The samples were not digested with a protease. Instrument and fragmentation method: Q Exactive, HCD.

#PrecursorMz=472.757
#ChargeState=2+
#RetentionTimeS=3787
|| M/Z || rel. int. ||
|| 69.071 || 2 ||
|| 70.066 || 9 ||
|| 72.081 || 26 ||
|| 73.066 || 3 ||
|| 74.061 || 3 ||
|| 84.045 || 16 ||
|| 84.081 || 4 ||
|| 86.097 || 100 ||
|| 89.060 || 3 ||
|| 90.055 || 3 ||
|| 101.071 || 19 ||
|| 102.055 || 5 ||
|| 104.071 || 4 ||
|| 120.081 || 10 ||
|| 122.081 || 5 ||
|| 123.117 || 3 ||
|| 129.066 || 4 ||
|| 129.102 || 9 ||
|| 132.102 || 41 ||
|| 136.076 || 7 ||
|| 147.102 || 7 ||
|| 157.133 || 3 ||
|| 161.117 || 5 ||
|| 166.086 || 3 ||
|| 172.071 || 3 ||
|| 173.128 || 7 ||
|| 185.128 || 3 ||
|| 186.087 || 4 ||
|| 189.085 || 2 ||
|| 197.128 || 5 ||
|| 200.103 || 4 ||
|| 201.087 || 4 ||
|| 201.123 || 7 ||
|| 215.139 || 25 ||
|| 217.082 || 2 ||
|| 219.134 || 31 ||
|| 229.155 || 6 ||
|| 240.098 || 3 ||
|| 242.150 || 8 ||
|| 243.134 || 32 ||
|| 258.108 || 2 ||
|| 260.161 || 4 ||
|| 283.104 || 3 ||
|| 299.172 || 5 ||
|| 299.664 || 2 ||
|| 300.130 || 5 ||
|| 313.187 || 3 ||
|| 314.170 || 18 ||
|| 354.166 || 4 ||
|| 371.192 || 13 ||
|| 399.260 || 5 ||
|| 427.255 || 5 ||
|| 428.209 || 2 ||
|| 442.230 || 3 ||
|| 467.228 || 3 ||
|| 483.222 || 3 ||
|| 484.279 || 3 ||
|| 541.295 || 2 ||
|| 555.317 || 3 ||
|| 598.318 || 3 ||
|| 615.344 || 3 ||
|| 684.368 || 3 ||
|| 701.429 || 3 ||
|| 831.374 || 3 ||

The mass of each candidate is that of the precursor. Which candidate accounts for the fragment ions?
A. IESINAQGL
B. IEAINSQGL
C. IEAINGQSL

Option C. Tally of matched b and y ions: 3 for A, 5 for B and 7 for C.

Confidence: 99%
Peak assignments:
- 132.102: y1
- 219.134: y2
- 243.134: b2
- 314.170: b3
- 427.255: b4
- 541.295: b5
- 598.318: b6
- 201.123: y2-H2O
- 684.368: y7-H2O
- 215.139: a2
- 399.260: a4
- 157.133: int(AI-CO)
- 172.071: int(NG)
- 185.128: int(AI)
- 186.087: int(GQ)
- 201.087: int(EA)
- 299.172: int(AIN)
- 300.130: int(NGQ)
- 84.045: E-H2O immonium
- 86.097: L/I immonium
- 101.071: Q immonium
- 102.055: E immonium